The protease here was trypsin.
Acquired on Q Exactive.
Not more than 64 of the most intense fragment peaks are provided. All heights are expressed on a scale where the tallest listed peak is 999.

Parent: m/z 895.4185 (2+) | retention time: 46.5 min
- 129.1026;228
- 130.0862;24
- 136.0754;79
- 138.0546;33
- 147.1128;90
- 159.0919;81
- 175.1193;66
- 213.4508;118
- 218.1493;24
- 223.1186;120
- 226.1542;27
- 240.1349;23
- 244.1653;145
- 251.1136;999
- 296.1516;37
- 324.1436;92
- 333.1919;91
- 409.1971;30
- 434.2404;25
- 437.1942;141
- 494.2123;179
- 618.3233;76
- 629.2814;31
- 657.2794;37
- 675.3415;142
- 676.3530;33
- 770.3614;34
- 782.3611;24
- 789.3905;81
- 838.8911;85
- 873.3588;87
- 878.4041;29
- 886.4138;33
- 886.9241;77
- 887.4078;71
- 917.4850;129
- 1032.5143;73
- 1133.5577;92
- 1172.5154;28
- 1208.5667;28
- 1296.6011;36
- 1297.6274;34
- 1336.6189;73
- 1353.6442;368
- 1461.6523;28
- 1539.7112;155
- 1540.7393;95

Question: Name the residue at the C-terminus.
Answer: Lysine (K).

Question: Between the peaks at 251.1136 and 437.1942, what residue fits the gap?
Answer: The residue matching the gap of 186.0806 is tryptophan (W), residue mass 186.0793.

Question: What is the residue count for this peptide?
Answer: 15 amino acid residues.

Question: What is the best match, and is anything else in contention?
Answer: (+42.01)-AHWGYTDKNGPSTWK (prob. 99%)

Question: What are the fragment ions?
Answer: y1-H2O at 129.1026, y1-NH3 at 130.0862, Y immonium at 136.0754, y1 at 147.1128, W immonium at 159.0919, a2 at 223.1186, b2 at 251.1136, internal-HW-CO at 296.1516, internal-HW at 324.1436, y2 at 333.1919, a3 at 409.1971, y3 at 434.2404, b3 at 437.1942, b4 at 494.2123, y5 at 618.3233, a5 at 629.2814, b5 at 657.2794, y6 at 675.3415, y13²⁺ at 770.3614, y7 at 789.3905, y14²⁺ at 838.8911, b7 at 873.3588, parent-H2O²⁺ at 886.4138, y8 at 917.4850, y9 at 1032.5143, y10 at 1133.5577, b10 at 1172.5154, y12-NH3 at 1336.6189, y12 at 1353.6442, y13 at 1539.7112

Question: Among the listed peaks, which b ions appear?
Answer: b2, b3, b4, b5, b7 and b10.

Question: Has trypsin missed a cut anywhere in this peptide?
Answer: It contains 1, located after K8.

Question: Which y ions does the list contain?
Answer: y1, y2, y3, y5, y6, y7, y8, y9, y10, y12, y13 and y14.